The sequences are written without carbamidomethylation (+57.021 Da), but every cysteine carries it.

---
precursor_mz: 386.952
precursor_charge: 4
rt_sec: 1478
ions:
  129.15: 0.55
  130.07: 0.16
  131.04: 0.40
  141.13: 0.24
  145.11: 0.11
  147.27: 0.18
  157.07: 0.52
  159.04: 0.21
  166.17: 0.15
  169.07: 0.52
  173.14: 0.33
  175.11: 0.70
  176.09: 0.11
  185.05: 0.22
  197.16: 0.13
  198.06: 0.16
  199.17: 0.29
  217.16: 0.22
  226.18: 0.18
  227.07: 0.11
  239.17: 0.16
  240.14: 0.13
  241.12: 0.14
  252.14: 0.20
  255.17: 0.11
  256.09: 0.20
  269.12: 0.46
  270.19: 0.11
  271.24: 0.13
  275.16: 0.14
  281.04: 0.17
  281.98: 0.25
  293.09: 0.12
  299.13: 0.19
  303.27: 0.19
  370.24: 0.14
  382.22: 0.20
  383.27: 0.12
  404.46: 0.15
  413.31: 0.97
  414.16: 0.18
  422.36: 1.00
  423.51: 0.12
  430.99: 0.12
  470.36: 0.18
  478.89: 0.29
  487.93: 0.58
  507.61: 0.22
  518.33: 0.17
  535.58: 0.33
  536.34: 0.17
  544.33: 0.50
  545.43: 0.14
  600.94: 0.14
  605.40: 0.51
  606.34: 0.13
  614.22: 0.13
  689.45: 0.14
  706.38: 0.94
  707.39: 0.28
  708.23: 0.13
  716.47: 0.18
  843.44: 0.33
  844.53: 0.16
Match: EGSAILMHTSSQKR - 99%
Chemical formula: C63H109N21O22S
Matched intensity: 48%
Backbone bonds with an ion: 9 of 13
Measured neutral mass: 1543.779 Da
Labelled peaks: 157.07 is y_1-H2O | 159.04 is a_2 | 169.07 is b_2-H2O | 175.11 is y_1 | 256.09 is b_3-H2O | 303.27 is y_2 | 413.31 is y_3-H2O or y_7-H2O++ | 422.36 is y_7++ | 487.93 is y_8++ | 518.33 is y_4 | 544.33 is y_9++ | 600.94 is y_10++ | 605.40 is y_5 | 606.34 is y_5 13C | 706.38 is y_6 | 707.39 is y_6 13C | 843.44 is y_7 | 844.53 is y_7 13C

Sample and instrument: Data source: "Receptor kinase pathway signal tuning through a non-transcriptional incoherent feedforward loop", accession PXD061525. Taxon: Arabidopsis thaliana. The protein sample was treated with trypsin for digestion. Instrument for these spectra: Orbitrap Fusion. Fragment masses are of low resolution, good to about 0.5 m/z.